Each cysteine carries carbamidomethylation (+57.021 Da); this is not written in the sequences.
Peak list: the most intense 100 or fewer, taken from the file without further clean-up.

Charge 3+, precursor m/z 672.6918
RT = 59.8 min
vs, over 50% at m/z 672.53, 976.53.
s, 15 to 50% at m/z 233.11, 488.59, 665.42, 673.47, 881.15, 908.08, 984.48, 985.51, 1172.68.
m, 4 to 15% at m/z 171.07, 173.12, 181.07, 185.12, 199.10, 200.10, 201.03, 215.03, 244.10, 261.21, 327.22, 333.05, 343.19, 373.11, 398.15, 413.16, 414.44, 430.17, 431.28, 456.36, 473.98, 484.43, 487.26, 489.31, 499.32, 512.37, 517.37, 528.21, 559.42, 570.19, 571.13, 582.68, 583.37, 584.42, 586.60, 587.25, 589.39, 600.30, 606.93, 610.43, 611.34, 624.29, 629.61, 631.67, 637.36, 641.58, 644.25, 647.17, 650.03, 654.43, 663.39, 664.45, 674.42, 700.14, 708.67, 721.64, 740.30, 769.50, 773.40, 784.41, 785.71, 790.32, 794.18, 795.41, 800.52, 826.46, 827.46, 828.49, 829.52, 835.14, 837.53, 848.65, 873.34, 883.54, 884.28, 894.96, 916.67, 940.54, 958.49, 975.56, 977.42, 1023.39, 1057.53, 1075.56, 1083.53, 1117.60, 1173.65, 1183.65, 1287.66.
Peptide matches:
- AAISSGIEDPVPTLHLTER[Label:13C(6)15N(4)] (99%)
PTMs: a heavy SILAC label on R19
Calculated mass: 2015.0563 Da
Intensity explained: 27%
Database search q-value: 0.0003
Protein: CCR4-NOT transcription complex subunit 3 (CNOT3, O75175)
Position in protein: 550-568
Order taken from the database: A1-I3, P12-L14, L16-E18
Labelled peaks:
  976.53 y8
  488.59 y8++
  1172.68 y10
  881.15 y16++
  665.42 y5
  977.42 y8 isotope
  185.12 y1
  430.17 b5 or y11+++
  916.67 b18++
  1075.56 y9
  600.30 b7
  528.21 y4
  837.53 y15++
  1287.66 y11
  343.19 b4
  794.18 y14++
  1173.65 y10 isotope
  487.26 b6
  708.67 y12++
  644.25 y11++

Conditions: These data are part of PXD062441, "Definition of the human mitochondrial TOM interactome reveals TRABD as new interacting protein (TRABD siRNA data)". Organism of origin: Homo sapiens. The sample: strain: HEK293 Flp-In T-REx; material: whole cell lysate; medium: SILAC DMEM high glucose with 10% dialyzed FBS; time: 72 h after siRNA transfection; silac mix: TRABD siRNA versus non-targeting siRNA. Protease for the digest: trypsin. How were the spectra acquired? On Orbitrap Ascend, using HCD. Fragment masses are of low resolution, good to about 0.5 m/z.